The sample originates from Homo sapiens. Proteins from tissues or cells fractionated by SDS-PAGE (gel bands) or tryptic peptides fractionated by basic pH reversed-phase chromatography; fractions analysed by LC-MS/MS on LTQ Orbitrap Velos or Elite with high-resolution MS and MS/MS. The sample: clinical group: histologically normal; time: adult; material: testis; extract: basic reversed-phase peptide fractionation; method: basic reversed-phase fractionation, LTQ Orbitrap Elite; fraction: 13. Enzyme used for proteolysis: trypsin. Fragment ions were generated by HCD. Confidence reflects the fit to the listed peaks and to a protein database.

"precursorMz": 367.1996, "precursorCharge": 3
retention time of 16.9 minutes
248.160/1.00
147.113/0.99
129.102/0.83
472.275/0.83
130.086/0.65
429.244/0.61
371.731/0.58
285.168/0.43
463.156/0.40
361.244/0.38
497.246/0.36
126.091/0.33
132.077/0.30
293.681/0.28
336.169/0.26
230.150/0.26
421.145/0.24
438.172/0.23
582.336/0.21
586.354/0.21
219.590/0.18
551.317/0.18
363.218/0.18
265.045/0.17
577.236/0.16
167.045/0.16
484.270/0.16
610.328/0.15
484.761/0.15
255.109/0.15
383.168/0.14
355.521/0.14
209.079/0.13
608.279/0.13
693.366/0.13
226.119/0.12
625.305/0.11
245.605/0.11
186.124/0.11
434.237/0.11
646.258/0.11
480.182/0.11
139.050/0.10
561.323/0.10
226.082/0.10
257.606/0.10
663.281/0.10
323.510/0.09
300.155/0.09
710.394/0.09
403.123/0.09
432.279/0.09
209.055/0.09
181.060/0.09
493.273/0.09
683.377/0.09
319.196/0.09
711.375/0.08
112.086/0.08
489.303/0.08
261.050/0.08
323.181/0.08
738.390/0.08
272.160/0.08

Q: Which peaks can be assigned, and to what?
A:
112.086 R-NH3 immonium
129.102 y(1)-H2O
130.086 y(1)-NH3
147.113 y(1)
226.082 b(2)-NH3
226.119 internal PQ
230.150 y(2)-H2O
248.160 y(2)
285.168 y(5)-NH3^2+
293.681 y(5)^2+
361.244 y(3)
363.218 y(6)-NH3^2+
371.731 y(6)^2+
429.244 y(7)^2+
472.275 y(4)-NH3
484.270 y(8)-H2O^2+
484.761 y(8)-NH3^2+
489.303 y(4)
493.273 y(8)^2+
497.246 internal QDRP
586.354 y(5)

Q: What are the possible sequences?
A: NQDRPQLTK, 99%

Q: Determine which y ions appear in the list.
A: y1, y2, y3, y4, y5, y6, y7 and y8.

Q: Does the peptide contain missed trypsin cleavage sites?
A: No site was missed.

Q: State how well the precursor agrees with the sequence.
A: The error is -1.1 ppm relative to the theoretical m/z of 367.2000.